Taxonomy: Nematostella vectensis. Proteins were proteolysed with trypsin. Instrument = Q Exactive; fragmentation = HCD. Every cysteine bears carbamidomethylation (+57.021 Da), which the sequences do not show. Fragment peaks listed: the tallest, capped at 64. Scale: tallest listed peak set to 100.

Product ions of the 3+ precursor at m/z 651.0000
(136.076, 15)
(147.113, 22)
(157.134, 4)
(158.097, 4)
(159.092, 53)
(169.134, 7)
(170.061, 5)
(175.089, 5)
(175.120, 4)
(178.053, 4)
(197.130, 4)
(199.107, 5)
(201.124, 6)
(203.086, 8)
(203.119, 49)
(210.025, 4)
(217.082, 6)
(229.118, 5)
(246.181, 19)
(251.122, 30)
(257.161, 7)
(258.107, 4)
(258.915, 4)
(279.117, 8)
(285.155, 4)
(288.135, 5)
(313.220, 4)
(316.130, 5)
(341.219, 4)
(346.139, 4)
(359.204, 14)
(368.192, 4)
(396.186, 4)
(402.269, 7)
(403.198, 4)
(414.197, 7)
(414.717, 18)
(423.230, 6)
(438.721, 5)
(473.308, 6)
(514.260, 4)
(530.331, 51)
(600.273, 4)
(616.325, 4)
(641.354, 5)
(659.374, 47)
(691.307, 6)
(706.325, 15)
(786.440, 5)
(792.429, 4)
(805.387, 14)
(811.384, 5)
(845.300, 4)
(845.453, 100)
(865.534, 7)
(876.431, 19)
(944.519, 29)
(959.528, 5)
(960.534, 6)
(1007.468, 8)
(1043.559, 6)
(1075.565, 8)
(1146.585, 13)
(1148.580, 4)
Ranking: {"FMSSGPVVAMVWEGAGVVK": "99%"}
Modified residues: none; Chemical formula: C89H139N21O24S2; Calculated monoisotopic mass: 1949.9743 Da; Intensity explained: 66%; Bonds covered: 12 of 18; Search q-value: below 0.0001; Protein match: nucleoside-diphosphate kinase (NEMVEDRAFT_v1g115087, A7SE67); Location: 79-97; Order taken from the database: F1-M2, S3-V7, G16-V17
Annotation: [(845.453, "y8"), (159.092, "Imm-W"), (530.331, "y6"), (659.374, "y7"), (251.122, "a2"), (944.519, "y9"), (147.113, "y1"), (876.431, "b9"), (246.181, "y2"), (414.717, "y8-NH3++"), (706.325, "b7"), (805.387, "b8"), (1007.468, "b10"), (203.086, "internal AM"), (279.117, "b2"), (1075.565, "y10"), (402.269, "y4"), (169.134, "internal PV-CO"), (473.308, "y5"), (423.230, "y8++"), (316.130, "internal WE"), (175.089, "internal AM-CO"), (288.135, "internal WE-CO"), (197.130, "internal PV"), (258.107, "internal EGA"), (285.155, "internal GAGV")]